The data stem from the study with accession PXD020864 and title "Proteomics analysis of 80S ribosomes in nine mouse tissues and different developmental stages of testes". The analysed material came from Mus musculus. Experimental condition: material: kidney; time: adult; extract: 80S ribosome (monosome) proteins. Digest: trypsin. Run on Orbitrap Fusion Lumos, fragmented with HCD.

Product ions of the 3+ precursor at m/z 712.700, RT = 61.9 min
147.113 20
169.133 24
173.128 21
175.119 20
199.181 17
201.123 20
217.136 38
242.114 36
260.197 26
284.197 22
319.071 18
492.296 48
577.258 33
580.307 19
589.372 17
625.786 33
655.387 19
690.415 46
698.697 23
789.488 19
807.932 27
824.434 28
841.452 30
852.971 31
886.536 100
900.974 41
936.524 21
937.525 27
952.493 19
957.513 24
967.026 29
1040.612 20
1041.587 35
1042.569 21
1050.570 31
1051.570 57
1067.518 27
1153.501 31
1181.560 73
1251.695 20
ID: [Carbamyl]-C[Carbamidomethyl]DLHRLEEGPPVTTVLTR, 0.90
Modified residues: carbamylation on the N-terminus and carbamidomethylation on C1; Molecular formula: C90H150N28O30S; Calculated mass: 2135.0793 Da; Bonds covered: 10 of 17; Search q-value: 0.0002; Precursor neutral mass: 2135.078 Da
Fragment ions:
886.536 → y8
492.296 → y9^2
690.415 → y6
625.786 → b10^2
577.258 → b9^2
852.971 → y15^2
1153.501 → b9
967.026 → y17^2
1040.612 → y10
175.119 → y1
789.488 → y7
319.071 → b2
589.372 → y5